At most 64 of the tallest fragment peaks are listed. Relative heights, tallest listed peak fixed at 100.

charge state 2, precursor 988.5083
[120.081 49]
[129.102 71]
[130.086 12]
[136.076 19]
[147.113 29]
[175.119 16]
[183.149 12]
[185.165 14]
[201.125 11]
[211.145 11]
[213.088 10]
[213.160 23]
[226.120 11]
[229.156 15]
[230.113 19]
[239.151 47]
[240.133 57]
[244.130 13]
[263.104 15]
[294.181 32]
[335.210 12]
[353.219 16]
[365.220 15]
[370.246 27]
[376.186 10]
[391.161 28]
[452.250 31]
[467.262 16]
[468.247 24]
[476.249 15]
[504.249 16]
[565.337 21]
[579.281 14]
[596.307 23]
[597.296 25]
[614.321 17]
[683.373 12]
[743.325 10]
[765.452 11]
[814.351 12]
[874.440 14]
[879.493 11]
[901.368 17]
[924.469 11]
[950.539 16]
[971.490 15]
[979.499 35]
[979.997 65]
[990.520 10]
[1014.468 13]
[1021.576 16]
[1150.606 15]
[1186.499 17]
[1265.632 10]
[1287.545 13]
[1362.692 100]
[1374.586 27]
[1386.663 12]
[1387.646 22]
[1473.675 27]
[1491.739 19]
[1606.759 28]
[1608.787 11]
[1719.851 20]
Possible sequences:
#1 QKLDEPDEAANTLVSAFK (prob. 98%)
Calculated mass: 1974.9898 Da
Error: +6.2 ppm
Explained intensity: 65%
Observed mass: 1975.002 Da
Marked peaks: imm(F) (120.081); y1-H2O+ (129.102); y1-NH3+ (130.086); y1+ (147.113); internal LV-CO (185.165); internal PD (213.088); internal LV (213.160); b2-H2O+ (239.151); b2-NH3+ (240.133); y2+ (294.181); b3-NH3+ (353.219); y3+ (365.220); b3+ (370.246); y4+ (452.250); b4-H2O+ (467.262); b4-NH3+ (468.247); b5-H2O+ (596.307); b5-NH3+ (597.296); b5+ (614.321); y7+ (765.452); y8+ (879.493); y17++ (924.469); y9+ (950.539); precursor-H2O++ (979.499); precursor-NH3++ (979.997); y10+ (1021.576); y11+ (1150.606); y12+ (1265.632); y13+ (1362.692); y14+ (1491.739); y15+ (1606.759); y16+ (1719.851)

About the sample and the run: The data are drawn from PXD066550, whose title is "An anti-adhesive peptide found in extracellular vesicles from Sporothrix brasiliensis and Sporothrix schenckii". The sample under study is from Sporothrix sp. The digesting enzyme was trypsin. Run on Orbitrap Exploris 480, fragmented with HCD.